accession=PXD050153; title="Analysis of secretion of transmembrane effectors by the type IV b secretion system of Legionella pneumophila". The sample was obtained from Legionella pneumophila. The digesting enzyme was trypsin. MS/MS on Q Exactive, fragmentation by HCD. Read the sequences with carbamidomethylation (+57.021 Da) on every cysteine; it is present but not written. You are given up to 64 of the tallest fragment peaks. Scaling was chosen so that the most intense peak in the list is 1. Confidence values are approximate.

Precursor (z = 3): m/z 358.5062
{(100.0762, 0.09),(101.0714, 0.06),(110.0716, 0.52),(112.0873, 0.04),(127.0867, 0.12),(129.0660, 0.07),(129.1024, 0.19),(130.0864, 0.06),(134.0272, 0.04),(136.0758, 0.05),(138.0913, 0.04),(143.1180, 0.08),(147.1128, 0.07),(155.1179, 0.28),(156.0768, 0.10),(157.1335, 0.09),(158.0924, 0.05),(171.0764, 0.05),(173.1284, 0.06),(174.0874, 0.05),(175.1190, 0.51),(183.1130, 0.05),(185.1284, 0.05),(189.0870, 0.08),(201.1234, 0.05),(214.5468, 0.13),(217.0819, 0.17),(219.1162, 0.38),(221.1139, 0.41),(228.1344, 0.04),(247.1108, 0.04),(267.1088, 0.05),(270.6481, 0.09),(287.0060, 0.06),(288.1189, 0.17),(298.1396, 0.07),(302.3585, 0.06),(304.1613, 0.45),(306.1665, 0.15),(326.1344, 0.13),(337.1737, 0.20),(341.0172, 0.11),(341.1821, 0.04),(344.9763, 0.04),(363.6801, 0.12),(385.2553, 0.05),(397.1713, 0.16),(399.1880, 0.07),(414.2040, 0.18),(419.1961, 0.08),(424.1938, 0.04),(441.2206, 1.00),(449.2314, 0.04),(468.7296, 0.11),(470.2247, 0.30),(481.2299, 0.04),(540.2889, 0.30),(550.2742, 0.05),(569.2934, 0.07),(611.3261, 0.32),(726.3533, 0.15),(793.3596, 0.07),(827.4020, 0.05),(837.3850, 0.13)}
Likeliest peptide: M(+15.99)VTDAVHER, 99%
Modified residues: oxidation on M1 | Monoisotopic mass: 1072.4971 Da | Precursor error: -0.3 ppm | Explained intensity: 67% | Bond coverage: 7 of 8 | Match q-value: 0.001 | Observed mass: 1072.497 Da
Marked peaks:
- 175.12: y1
- 304.16: y2
- 441.22: y3
- 221.11: y3++
- 540.29: y4
- 270.65: y4++
- 611.33: y5
- 306.17: y5++
- 726.35: y6
- 363.68: y6++
- 827.40: y7
- 414.20: y7++
- 247.11: b2
- 158.09: y1-NH3
- 424.19: y3-NH3
- 183.11: b2-CH4SO
- 399.19: b4-CH4SO
- 470.22: b5-CH4SO
- 569.29: b6-CH4SO
- 219.12: a2
- 337.17: prec-CH4SO+++
- 173.13: VT-CO internal
- 189.09: TD-CO internal
- 201.12: VT internal
- 217.08: TD internal
- 267.11: HE internal
- 288.12: TDA internal
- 110.07: imm. H
- 112.09: imm. R-NH3